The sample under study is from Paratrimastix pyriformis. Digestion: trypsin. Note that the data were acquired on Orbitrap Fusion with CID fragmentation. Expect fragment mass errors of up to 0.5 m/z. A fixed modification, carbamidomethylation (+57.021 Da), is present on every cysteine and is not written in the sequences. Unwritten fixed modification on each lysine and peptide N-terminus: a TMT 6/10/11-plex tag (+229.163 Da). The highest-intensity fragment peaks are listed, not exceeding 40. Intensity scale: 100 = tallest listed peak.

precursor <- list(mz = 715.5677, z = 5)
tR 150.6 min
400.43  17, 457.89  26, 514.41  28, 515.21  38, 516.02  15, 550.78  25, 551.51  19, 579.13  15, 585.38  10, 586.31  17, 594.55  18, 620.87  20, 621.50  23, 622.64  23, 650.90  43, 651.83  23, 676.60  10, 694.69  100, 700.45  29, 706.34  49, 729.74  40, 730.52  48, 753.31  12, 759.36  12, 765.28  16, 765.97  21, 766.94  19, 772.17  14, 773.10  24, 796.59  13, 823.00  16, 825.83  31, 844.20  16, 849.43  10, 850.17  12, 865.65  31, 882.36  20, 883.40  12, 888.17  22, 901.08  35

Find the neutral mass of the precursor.
From (m/z − 1.00728) × 5 we get 3572.802 Da.

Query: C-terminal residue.
Residue: lysine (K).

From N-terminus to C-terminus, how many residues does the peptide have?
31 residues long.

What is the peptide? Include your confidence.
GFGYVEFASAEAAQAAMNAASGSEIDGRPIK
Estimated probability: 99%

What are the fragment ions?
- y5(2+), 400.43
- y7(2+), 514.41
- y3, 586.31
- y10(2+), 650.90
- y11(2+) or b11(2+), 694.69
- y19(3+), 706.34
- b5, 753.31
- y23(3+), 825.83
- b6, 882.36
- b6+i, 883.40
- y15(2+), 888.17

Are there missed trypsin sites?
Missed cleavages: none.

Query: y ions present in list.
y3, y5, y7, y10, y15, y19 and y23.

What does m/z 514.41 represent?
m/z 514.41 is identified as y7(2+), representing the last 7 residues (IDGRPIK), charge 2+.